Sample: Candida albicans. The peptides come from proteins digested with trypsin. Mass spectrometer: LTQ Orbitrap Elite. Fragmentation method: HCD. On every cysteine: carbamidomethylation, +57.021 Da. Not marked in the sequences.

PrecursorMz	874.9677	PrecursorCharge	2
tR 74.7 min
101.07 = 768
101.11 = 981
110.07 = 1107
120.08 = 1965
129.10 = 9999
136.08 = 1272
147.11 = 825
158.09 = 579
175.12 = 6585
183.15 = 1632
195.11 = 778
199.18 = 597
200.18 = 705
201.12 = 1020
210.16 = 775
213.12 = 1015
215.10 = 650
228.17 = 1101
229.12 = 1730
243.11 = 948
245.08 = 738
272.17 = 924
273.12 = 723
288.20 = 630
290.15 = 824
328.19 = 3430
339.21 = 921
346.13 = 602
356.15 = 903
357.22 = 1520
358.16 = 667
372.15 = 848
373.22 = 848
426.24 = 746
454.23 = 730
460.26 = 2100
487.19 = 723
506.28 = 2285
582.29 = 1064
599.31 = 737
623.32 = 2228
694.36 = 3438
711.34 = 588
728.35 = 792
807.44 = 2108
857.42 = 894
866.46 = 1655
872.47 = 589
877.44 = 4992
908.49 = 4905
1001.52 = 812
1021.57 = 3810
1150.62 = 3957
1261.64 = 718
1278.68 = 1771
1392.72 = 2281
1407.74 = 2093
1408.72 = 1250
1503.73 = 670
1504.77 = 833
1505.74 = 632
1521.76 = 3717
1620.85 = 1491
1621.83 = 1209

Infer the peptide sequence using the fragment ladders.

Precursor at m/z 874.9677 and 2+, hence neutral mass 1747.921 Da.

y-ion series, C-terminus onward, starting at 19.018 (water plus a proton):
y1 175.12: +156.10 = R
y2 290.15: +115.03 = D
y4 460.26: +170.11 = a gap that fits A + V, or G + L/I (order open)
y5 623.32: +163.06 = Y
y6 694.36: +71.04 = A
y7 807.44: +113.08 = L/I
y8 908.49: +101.05 = T
y9 1021.57: +113.08 = L/I
y10 1150.62: +129.05 = E
y11 1278.68: +128.06 = Q
y12 1392.72: +114.04 = N
y13 1521.76: +129.04 = E
From the final y ion to the full peptide (MH+): 227.17 = a gap that fits K + V (order open)

Reading from the N-terminal end, the b series starts at a proton (1.007):
b2 228.17: +227.16 = a gap that fits K + V (order open)
b3 357.22: +129.05 = E
b5 599.31: +242.09 = a gap that fits N + Q (order open)

Putting the steps together: <227.16>ENQELTLAY<170.11>DR. This is not a full sequence. Mass does not tell L from I, so L stands for either.

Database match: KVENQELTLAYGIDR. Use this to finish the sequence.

Gap 227.16 -> KV (227.163)
Gap 170.11 -> GI (170.106)
Calculated mass 1747.910 Da; observed 1747.921 Da.

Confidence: confident
Peak assignments:
175.12  y1
290.15  y2
460.26  y4
623.32  y5
694.36  y6
807.44  y7
908.49  y8
1021.57  y9
1150.62  y10
1278.68  y11
1392.72  y12
1521.76  y13
228.17  b2
357.22  b3
599.31  b5
158.09  y1-NH3
273.12  y2-NH3
210.16  b2-H2O
339.21  b3-H2O
454.23  b4-NH3
582.29  b5-NH3
711.34  b6-NH3
101.11  a1
200.18  a2
866.46  precursor-NH3 2+
201.12  VE-CO internal
229.12  VE internal
243.11  NQ internal
372.15  ENQ internal
101.07  Q immonium
136.08  Y immonium